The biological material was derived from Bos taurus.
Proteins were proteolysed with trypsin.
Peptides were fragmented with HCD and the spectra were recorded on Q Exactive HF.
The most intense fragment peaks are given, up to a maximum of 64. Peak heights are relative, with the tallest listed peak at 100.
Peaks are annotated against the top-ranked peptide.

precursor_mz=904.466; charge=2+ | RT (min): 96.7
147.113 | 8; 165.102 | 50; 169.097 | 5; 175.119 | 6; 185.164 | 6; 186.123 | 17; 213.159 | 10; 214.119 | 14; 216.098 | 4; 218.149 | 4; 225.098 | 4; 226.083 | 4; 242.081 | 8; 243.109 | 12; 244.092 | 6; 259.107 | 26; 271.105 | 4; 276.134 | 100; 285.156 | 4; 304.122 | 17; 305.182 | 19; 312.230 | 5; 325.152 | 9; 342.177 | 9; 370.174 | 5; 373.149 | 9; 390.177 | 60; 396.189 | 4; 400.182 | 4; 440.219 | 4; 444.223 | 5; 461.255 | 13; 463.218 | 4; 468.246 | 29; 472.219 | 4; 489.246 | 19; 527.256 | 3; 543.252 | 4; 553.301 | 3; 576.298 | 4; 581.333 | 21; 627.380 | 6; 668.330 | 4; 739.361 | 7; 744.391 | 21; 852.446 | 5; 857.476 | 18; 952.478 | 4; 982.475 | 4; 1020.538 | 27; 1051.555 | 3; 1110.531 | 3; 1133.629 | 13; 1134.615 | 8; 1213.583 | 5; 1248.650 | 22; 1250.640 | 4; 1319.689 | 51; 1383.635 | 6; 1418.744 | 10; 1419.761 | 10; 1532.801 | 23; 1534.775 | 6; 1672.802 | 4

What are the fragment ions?
- b2, 276.134
- b3, 390.177
- y11, 1319.689
- y4, 468.246
- y8, 1020.538
- b2-NH3, 259.107
- y13, 1532.801
- y10, 1248.650
- y6, 744.391
- y5, 581.333
- b4, 489.246
- y3, 305.182
- y7, 857.476
- internal-NV-CO, 186.123
- internal-NV, 214.119
- y9, 1133.629
- internal-QN, 243.109
- y12, 1418.744
- internal-QNV, 342.177
- b3-NH3, 373.149
- y1, 147.113
- y2, 218.149
- internal-NVAD, 400.182
- internal-YLY, 440.219
- internal-ADLY, 463.218
- b4-NH3, 472.219
- b5-NH3, 543.252
- internal-NVA, 285.156
- internal-LYLY, 553.301

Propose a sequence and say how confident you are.
1. FQNVADLYLYLYSAK: very strong

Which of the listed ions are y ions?
y1, y2, y3, y4, y5, y6, y7, y8, y9, y10, y11, y12 and y13.

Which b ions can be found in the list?
b2, b3 and b4.